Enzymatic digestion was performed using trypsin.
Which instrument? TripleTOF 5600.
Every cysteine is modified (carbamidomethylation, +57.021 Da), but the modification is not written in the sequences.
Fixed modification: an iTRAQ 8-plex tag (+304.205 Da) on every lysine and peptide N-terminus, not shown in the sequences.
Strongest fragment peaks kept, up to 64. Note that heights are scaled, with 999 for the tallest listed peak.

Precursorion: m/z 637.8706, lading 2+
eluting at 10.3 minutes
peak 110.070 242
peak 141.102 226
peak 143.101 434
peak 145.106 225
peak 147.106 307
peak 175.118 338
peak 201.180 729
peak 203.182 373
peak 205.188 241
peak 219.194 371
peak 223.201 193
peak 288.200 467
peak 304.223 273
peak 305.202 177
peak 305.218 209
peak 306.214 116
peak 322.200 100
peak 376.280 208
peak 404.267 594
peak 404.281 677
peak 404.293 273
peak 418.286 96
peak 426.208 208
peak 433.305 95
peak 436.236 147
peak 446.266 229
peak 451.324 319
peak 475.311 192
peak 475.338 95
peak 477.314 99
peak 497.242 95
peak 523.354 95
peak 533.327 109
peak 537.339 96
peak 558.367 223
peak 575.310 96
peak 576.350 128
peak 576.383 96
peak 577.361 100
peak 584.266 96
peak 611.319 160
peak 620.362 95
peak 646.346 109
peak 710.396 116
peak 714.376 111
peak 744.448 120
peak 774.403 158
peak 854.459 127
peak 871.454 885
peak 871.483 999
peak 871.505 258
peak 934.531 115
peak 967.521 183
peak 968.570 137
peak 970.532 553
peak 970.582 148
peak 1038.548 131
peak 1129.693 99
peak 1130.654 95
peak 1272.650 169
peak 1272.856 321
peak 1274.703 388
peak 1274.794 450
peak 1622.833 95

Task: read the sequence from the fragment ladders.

A precursor at m/z 637.8706 with charge 2+ means a neutral mass of 1273.727 Da.

y series from the C-terminal end, starting value H2O + H+ (19.018):
y1 175.118: +156.100 = R
y2 288.200: +113.082 = L/I
y4 446.266: +158.066 = a gap that may be A + S, or G + T (this step gives no order)
y5 575.310: +129.044 = E
y6 646.346: +71.036 = A
y? 774.403: +128.057 = a gap that may be Q, or A + G (this step gives no order)
y? 871.454: +97.051 = P
Final y -> MH+: 403.28 = V with the terminal +304.21

Partial sequence: VP[128.057 Da]AE[158.066 Da]LR. Leu and Ile weigh the same, so both are written L.

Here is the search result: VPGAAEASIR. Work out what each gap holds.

128.057 = GA (calculated 128.059)
158.066 = AS (calculated 158.069)
Whole peptide: calculated 1273.730 Da, measured 1273.727.

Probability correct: 99%
Identified fragments:
y1	175.118
y2	288.200
y4	446.266
y5	575.310
y6	646.346
y8	774.403
y9	871.454
y9++	436.236
b1	404.281
a1	376.280